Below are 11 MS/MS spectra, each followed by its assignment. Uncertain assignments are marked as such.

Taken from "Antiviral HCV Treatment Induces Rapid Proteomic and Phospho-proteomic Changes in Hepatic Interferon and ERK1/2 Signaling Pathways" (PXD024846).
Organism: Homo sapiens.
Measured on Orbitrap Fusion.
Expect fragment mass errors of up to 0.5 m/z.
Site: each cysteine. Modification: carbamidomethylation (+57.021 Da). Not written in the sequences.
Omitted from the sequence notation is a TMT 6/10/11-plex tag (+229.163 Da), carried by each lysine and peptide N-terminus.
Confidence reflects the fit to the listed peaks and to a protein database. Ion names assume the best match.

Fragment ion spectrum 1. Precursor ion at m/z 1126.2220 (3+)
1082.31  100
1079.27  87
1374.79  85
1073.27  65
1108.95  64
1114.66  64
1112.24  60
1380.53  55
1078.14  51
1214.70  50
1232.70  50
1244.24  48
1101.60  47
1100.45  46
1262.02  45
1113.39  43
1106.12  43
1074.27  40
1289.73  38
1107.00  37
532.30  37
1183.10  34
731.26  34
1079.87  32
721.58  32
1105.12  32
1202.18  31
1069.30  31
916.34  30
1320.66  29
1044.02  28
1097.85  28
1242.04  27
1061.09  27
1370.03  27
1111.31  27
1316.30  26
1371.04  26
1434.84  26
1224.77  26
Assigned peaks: none
Suggested sequence: no reliable match

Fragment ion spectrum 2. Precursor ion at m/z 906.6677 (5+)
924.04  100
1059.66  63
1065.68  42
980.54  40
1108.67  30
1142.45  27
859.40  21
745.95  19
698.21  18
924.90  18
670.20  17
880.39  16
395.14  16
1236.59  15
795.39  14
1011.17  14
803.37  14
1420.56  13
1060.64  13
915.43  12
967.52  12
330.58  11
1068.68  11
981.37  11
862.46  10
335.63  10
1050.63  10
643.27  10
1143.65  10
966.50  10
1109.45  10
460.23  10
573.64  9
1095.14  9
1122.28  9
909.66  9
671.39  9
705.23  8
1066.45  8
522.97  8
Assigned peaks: b14(2+) 924.04 | y21-H3PO4(2+) or y20(2+) 1059.66 | b17(2+) 1065.68 | b15(2+) 980.54 | y21(2+) 1108.67 | b8 1142.45 | b13(2+) 859.40 | b11(2+) 745.95 | y6 670.20 | y8 880.39 | y12 1236.59 | b12(2+) 795.39 | b5 803.37 | y14 1420.56 | y9 967.52 | y6(2+) 335.63 | b4 643.27 | b8 iso1 1143.65 | y4 460.23 | y22-H3PO4(2+) 1095.14 | b18(2+) 1122.28 | y6 iso1 671.39
Suggested sequence: QLTACPELPHNVQEILGLAPPAEPHS[Phospho]PSPTASPLPLSPTR
ID confidence: 70%
Next best: QLTACPELPHNVQEILGLAPPAEPHSPS[Phospho]PTASPLPLSPTR - 25%

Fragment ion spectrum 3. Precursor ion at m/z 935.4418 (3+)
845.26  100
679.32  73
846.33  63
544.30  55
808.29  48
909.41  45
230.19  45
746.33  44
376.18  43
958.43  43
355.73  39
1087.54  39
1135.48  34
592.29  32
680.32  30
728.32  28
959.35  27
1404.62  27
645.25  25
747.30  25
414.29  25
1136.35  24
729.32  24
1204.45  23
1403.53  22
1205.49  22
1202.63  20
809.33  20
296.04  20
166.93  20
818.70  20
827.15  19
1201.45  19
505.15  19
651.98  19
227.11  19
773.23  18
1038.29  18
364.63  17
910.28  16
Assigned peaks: b7 845.26 | y4 679.32 | b7 iso1 846.33 | b4 544.30 | y5 808.29 | y6 909.41 | b6 746.33 | y1 376.18 | b8 958.43 | b9 1087.54 | y8 1135.48 | y3 592.29 | y4 iso1 680.32 | b6-H2O 728.32 | b8 iso1 959.35 | b5 645.25 | b6 iso1 747.30 | y8 iso1 1136.35 | y9-H3PO4 1204.45 | b12 1403.53 | y9-H3PO4 iso1 1205.49 | y5 iso1 809.33 | b10 1201.45 | y2 505.15 | y9(2+) 651.98 | y7 1038.29 | y6 iso1 910.28
Suggested sequence: AAGDTTVIENSDVS[Phospho]PETESSEK
ID confidence: 95%

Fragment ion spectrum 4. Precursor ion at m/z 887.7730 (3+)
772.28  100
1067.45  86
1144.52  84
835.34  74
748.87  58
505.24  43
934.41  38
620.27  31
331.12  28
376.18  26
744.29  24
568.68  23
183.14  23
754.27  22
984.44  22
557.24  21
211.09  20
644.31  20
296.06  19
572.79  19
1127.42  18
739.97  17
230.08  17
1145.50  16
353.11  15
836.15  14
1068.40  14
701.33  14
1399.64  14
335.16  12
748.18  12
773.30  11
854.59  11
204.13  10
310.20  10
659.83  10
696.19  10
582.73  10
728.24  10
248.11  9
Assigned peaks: b5 772.28 | b8-H3PO4 1067.45 | y8 1144.52 | y5 835.34 | y12(2+) 748.87 | y2 505.24 | y6 934.41 | y3 620.27 | b1 331.12 | y1 376.18 | a5 744.29 | b5-H2O 754.27 | b7 984.44 | b3 557.24 | b4 644.31 | y8(2+) 572.79 | y12-H2O(2+) 739.97 | y8 iso1 1145.50 | y5 iso1 836.15 | b8-H3PO4 iso1 1068.40 | y11 1399.64 | y4 748.18 | b5 iso1 773.30 | b11-H3PO4(2+) 659.83
Suggested sequence: TPESQPDT[Phospho]PPGTPLVSQDEK
ID confidence: 98%

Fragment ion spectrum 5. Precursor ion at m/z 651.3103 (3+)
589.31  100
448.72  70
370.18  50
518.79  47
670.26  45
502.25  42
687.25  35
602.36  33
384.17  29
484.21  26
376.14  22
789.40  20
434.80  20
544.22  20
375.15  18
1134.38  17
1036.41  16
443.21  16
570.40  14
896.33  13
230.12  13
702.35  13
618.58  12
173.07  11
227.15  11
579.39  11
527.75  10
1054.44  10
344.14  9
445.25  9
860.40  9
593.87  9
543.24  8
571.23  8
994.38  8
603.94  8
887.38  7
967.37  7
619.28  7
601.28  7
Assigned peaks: y4-H3PO4 589.31 | b8-H3PO4(2+) 448.72 | b6-H3PO4 670.26 | y3-H3PO4 502.25 | y4 687.25 | b7-H3PO4(2+) 384.17 | b9-H3PO4(2+) 484.21 | y1 376.14 | y6-H3PO4 789.40 | b4 or y8(2+) 544.22 | b10-H2O 1134.38 | b3 443.21 | b8-H3PO4 896.33 | y5-H3PO4 702.35 | precursor-H3PO4(3+) 618.58 | b10-H3PO4(2+) 527.75 | b10-H3PO4 1054.44 | b2 344.14 | y2-H3PO4 445.25 | y7-H3PO4 860.40 | y2 543.24 | b8 994.38 | y6 887.38 | b9-H3PO4 967.37 | b5 601.28
Suggested sequence: GGVTGS[Phospho]PEASISGS[Phospho]K
ID confidence: 98%

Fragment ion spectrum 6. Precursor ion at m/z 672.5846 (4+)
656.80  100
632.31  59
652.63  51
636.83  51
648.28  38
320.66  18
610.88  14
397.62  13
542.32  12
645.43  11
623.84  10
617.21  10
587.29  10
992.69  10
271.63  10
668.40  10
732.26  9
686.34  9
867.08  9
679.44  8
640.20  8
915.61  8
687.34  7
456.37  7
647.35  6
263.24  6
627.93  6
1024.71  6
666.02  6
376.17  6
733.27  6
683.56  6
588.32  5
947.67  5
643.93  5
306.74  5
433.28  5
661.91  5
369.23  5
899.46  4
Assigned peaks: none
Suggested sequence: unidentified

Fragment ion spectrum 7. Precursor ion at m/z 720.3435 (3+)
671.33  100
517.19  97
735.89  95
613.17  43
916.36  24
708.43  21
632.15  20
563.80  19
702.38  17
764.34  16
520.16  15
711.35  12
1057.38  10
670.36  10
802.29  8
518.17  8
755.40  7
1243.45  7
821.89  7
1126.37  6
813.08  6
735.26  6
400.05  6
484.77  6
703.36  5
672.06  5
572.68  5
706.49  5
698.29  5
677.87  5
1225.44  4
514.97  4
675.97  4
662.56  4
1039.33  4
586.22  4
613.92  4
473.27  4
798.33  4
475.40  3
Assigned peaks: none
Suggested sequence: no reliable match

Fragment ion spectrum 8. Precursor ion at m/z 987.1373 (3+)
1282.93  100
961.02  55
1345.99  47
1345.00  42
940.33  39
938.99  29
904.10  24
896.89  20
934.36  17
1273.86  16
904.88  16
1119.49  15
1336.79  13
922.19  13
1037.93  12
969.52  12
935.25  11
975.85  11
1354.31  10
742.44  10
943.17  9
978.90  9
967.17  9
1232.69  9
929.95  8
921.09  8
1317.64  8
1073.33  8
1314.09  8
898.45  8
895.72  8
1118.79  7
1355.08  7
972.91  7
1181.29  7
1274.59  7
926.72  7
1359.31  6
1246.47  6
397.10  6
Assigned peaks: none
Suggested sequence: unassigned

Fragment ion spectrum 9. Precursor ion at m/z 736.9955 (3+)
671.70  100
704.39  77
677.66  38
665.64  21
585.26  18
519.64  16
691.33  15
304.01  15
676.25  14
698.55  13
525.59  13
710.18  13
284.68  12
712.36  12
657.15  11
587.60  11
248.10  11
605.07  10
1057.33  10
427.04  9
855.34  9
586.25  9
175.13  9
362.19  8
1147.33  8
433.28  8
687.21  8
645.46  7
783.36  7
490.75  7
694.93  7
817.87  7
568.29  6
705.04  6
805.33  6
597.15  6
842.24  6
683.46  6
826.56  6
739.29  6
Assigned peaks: precursor-H3PO4(3+) 704.39 | b8-H3PO4(2+) 519.64 | y2 304.01 | y6 676.25 | b3-H3PO4(2+) 284.68 | y5 605.07 | y1 175.13 | y11-H3PO4 1147.33 | y3 433.28 | y12(2+) 687.21 | b3-H3PO4 568.29 | y7 805.33
Suggested sequence: RLS[Phospho]LGQGDS[Phospho]TEAATEER
ID confidence: 60%
Next best: RLS[Phospho]LGQGDST[Phospho]EAATEER - 30%

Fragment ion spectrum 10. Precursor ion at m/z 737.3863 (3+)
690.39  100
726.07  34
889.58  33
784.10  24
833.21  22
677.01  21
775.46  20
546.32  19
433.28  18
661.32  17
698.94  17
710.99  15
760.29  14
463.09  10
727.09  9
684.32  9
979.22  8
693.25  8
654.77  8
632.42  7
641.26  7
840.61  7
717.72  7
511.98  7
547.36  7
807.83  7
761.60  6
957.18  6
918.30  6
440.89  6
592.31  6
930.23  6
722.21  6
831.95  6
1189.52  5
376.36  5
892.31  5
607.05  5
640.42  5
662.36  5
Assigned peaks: b11(2+) 726.07 | b14(2+) 889.58 | b13-H3PO4(2+) 784.10 | b13(2+) 833.21 | b11-H3PO4(2+) 677.01 | b12(2+) 775.46 | y3 546.32 | y2 433.28 | y4 661.32 | y5 760.29 | b7-H3PO4(2+) 463.09 | b14-H3PO4(2+) 840.61 | b7(2+) 511.98 | y3 iso1 547.36 | y1 376.36 | y15-H3PO4(2+) 892.31 | y4 iso1 662.36
Suggested sequence: VTS[Phospho]RGPDEEAVVDLGK
ID confidence: 70%
Next best: VT[Phospho]SRGPDEEAVVDLGK - 25%

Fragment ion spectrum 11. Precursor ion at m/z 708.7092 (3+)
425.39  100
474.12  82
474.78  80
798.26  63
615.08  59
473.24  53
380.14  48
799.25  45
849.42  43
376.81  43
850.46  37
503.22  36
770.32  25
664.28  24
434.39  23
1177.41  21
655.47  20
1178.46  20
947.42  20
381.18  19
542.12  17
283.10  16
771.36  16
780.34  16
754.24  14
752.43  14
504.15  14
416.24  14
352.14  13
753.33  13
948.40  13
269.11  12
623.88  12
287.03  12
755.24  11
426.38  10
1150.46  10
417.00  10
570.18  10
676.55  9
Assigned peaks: y6(2+) 474.12 | b6 798.26 | y9(2+) or y10-H3PO4(2+) 615.08 | y2 473.24 | y6-H3PO4 849.42 | y5-H3PO4(2+) 376.81 | b3 503.22 | a6 770.32 | y10(2+) 664.28 | b10 1177.41 | y4-H3PO4 or y10-NH3(2+) 655.47 | y6 947.42 | y3-H3PO4 542.12 | b6-H2O 780.34 | y5-H3PO4 752.43 | b3 iso1 504.15 | b2 416.24 | y6 iso1 948.40 | b1 287.03
Suggested sequence: GESPPTPPGQPPIS[Phospho]PK
ID confidence: 99%